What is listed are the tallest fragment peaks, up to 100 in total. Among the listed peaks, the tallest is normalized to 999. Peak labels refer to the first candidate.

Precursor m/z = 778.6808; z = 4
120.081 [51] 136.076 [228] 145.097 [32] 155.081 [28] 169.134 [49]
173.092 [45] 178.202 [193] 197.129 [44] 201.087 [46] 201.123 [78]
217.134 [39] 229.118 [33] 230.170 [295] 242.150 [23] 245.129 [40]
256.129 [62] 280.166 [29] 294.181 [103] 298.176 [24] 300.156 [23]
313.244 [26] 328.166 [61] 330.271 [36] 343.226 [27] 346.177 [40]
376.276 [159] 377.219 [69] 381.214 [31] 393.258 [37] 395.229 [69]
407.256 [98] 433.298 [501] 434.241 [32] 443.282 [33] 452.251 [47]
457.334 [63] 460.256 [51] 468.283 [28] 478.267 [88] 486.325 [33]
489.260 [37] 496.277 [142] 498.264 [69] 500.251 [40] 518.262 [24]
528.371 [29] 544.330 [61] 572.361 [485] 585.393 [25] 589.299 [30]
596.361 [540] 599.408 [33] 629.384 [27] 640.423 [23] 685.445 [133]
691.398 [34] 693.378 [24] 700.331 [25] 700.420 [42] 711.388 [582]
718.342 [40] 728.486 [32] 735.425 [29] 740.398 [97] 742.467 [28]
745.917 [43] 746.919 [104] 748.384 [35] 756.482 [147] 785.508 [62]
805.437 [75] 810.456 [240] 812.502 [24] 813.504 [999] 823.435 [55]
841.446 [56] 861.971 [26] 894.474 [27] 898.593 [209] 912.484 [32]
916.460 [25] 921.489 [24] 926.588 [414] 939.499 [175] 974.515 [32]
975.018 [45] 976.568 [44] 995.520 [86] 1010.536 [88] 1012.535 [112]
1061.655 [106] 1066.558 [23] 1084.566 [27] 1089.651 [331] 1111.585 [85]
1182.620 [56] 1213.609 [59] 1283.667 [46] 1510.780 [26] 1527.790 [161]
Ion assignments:
m/z 120.08: F immonium
m/z 136.08: Y immonium
m/z 145.10: internal-TA-CO
m/z 155.08: internal-TA-H2O
m/z 169.13: internal-PV-CO
m/z 173.09: internal-TA
m/z 197.13: internal-PV
m/z 201.09: internal-AE
m/z 201.12: internal-VT
m/z 217.13: internal-PF-CO
m/z 229.12: internal-DI
m/z 230.17: tag ion
m/z 242.15: internal-IAG
m/z 245.13: internal-PF
m/z 280.17: internal-PVT-H2O
m/z 294.18: internal-PPV
m/z 298.18: internal-PVT
m/z 300.16: internal-DIA
m/z 328.17: internal-TPF-H2O
m/z 330.27: a1
m/z 343.23: b4^2
m/z 346.18: internal-TPF
m/z 376.28: y1
m/z 395.23: internal-PPVT
m/z 407.26: b6^2
m/z 433.30: y2
m/z 457.33: b2
m/z 496.28: internal-PPVTT
m/z 518.26: internal-PFTAT
m/z 572.36: b3
m/z 589.30: internal-PFTATA
m/z 596.36: y3
m/z 685.45: b4
m/z 693.38: y4-H2O
m/z 711.39: y4
m/z 728.49: a5
m/z 756.48: b5
m/z 785.51: a6
m/z 810.46: y5
m/z 813.50: b6
m/z 898.59: a7
m/z 921.49: y6-H2O
m/z 926.59: b7
m/z 939.50: y6
m/z 1010.54: y7
m/z 1061.66: a8
m/z 1084.57: y18-H2O^2
m/z 1089.65: b8
m/z 1111.59: y8
m/z 1182.62: y9
m/z 1283.67: y10
m/z 1527.79: y12
First choice: K[+229.1629]VDIAGIYPPVTTPFTATAEVDYGK[+229.1629]
Probability: 99%
Molecular formula: C139[13C]8H229N29[15N]2O42 | Intensity explained: 76% | Species: Mus musculus | Stretches of unproven order: K1-V2, P9-T13, P14-F15

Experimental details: The sample analysed here came from Mus musculus. Sample details: run type: fraction series; material: liver; genotype: Hlcs floxed; time: 24 h fasted; tmt mix: eGFP-injected control and iCre-injected Hlcs liver knockout; fraction: 8. Proteolysis was carried out with trypsin. Recorded with HCD fragmentation (instrument: Orbitrap Fusion Lumos).